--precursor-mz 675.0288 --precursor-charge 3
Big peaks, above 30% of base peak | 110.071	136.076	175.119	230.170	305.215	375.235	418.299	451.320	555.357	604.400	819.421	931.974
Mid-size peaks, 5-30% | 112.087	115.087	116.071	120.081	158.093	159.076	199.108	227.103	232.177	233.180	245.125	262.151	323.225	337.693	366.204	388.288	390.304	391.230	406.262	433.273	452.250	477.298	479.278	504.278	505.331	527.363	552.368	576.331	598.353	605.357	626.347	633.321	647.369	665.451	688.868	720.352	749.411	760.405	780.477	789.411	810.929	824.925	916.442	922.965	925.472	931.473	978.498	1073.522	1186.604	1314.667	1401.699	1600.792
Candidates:
1) [TMTpro]-TAQSGALRDVSEELSR (firm)
PTMs: a TMTpro tag on the N-terminus
Molecular formula: C77[13C]7H144N24[15N]2O31
Theoretical neutral mass: 2022.0666 Da
Share of listed intensity explained: 41%
From protein: Alpha-taxilin (TXLNA, P40222)
Protein positions: 62-77
Organism: Homo sapiens
Precursor neutral mass: 2022.065 Da
Stretches of unproven order: S4-G5, A6-D9
Ion assignments: 112.09 is imm(R-NH3); 158.09 is y1-NH3; 175.12 is y1; 245.13 is y2-NH3; 262.15 is y2; 305.22 is cleaved tag; 375.24 is y3; 406.26 is b1; 477.30 is b2; 504.28 is y4; 605.36 is b3; 633.32 is y5; 720.35 is y6; 749.41 is b5; 760.41 is b12++; 819.42 is y7; 824.93 is b13++; 916.44 is y8-H2O; 1073.52 is y9-NH3; 1186.60 is y10-NH3; 1314.67 is y12-NH3; 1401.70 is y13-NH3; 1600.79 is y15-NH3

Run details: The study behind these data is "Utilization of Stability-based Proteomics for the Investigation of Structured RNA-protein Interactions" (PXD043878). Species sampled: Homo sapiens. Sample details: strain: LNCaP; material: nuclear lysate. The digestion used trypsin. Precursors were fragmented using HCD; instrument: Orbitrap Exploris 480.